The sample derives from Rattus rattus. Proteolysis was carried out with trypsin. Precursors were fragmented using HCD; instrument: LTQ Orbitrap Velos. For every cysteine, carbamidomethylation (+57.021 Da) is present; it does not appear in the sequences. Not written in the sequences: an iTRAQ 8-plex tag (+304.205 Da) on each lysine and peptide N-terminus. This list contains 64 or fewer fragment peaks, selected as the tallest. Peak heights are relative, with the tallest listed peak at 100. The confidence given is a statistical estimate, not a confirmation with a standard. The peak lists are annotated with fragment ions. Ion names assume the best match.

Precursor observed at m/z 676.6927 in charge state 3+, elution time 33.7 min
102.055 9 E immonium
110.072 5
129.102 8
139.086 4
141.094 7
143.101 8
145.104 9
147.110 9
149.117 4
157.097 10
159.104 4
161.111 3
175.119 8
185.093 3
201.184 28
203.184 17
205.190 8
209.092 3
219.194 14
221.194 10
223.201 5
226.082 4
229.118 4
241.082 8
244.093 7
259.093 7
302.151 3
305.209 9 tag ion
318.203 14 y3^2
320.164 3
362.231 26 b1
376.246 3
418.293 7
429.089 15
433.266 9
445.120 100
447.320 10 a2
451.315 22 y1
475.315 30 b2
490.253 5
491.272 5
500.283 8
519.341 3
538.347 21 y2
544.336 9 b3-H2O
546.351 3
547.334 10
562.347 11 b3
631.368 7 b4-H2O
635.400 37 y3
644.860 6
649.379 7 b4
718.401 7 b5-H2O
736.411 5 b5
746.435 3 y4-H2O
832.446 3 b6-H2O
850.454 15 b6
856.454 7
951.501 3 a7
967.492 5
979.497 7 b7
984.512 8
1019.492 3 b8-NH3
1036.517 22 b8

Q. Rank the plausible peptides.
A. GISSSNEGVEEPSK
ID confidence: 0.99
Not ruled out: none

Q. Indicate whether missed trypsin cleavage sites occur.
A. No site was missed.

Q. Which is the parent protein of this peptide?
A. CDKN2A-interacting protein (Cdkn2aip, Q5U2X0, Rattus norvegicus), residues 122 to 135.

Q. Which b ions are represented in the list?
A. b1, b2, b3, b4, b5, b6, b7 and b8.